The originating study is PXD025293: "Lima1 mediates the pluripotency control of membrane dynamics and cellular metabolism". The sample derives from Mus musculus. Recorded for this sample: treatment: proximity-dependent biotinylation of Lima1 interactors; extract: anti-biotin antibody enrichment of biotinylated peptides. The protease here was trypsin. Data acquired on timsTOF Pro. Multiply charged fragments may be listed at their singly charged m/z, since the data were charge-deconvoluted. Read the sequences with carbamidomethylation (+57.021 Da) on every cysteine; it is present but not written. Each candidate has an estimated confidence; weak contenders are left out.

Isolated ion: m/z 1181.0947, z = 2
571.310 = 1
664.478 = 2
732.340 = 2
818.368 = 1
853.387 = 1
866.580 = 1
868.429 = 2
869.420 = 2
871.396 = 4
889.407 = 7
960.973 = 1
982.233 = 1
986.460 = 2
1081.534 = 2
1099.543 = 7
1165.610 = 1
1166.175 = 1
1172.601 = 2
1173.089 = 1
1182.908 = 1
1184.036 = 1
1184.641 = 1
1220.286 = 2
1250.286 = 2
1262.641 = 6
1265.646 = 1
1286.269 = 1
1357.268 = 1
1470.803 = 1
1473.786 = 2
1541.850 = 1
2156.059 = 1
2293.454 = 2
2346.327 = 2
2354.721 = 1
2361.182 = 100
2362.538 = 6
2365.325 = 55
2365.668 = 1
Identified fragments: {"868.429": "y7", "1262.641": "y11", "571.310": "b5", "818.368": "b7 +CS", "889.407": "b8 +A", "986.460": "b9 +P", "1099.543": "b10 +L", "871.396": "b8-H2O", "1081.534": "b10-H2O", "2361.182": "precursor"}
Sequences that fit:
1) SLIEQCSAPLPPSIFM(ox)ELANK (confidence 90%)
Mods: oxidation on M16; Molecular formula: C104H169N25O33S2; Error: -0.3 ppm; Cleavages seen: 6 of 20; Stretches of unproven order: S1-Q5, C6-S7, P11-I14, F15-K21